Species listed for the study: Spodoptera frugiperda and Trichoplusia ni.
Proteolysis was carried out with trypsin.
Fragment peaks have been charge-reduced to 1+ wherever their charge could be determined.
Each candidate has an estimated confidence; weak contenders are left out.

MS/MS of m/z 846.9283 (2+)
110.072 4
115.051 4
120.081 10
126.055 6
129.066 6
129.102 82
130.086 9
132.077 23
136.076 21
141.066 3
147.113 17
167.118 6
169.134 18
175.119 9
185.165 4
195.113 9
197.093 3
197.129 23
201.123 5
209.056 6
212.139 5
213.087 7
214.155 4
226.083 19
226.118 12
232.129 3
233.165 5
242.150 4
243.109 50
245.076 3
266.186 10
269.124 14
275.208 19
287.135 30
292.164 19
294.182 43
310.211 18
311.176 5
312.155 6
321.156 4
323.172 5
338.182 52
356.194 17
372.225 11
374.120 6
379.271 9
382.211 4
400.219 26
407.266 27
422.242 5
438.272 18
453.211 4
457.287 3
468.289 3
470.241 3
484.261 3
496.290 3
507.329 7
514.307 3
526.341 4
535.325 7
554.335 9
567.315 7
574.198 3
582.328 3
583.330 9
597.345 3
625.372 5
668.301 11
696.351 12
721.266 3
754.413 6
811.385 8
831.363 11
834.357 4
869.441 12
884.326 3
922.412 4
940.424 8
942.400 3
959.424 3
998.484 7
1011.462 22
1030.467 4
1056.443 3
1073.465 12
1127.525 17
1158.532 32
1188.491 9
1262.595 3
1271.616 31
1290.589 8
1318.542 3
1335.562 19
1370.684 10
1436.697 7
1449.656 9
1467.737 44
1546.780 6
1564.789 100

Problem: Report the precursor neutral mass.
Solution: 1691.842 Da, which is the difference m/z − 1.00728 multiplied by 2.

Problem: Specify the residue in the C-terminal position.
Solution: K, lysine.

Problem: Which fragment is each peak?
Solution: [(147.113, "y1 +K"), (275.208, "y2 +K"), (438.272, "y3 +Y"), (567.315, "y4 +E"), (696.351, "y5 +E"), (811.385, "y6 +D"), (940.424, "y7 +E"), (1011.462, "y8 +A"), (1158.532, "y9 +F"), (1271.616, "y10 +L"), (1370.684, "y11 +V"), (1467.737, "y12 +P"), (1564.789, "y13 +P"), (129.066, "b2 +GA"), (226.118, "b3 +P"), (323.172, "b4 +P"), (422.242, "b5 +V"), (535.325, "b6 +L"), (129.102, "y1-H2O"), (130.086, "y1-NH3"), (922.412, "y7-H2O"), (1546.780, "y13-H2O"), (507.329, "a6"), (294.182, "PPV internal"), (310.211, "PVL internal"), (374.120, "EDE internal"), (407.266, "PPVL internal"), (554.335, "PPVLF internal"), (625.372, "PPVLFA internal"), (120.081, "immonium F"), (136.076, "immonium Y")]

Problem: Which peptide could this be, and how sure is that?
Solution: GAPPVLFAEDEEYKK
Assignment confidence: 99%

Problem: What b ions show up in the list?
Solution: b2, b3, b4, b5 and b6.

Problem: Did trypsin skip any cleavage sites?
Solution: Count: 1. Location: after K14.

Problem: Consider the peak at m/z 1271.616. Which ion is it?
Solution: m/z 1271.616 = y10; the last 10 residues (LFAEDEEYKK), charge 1+.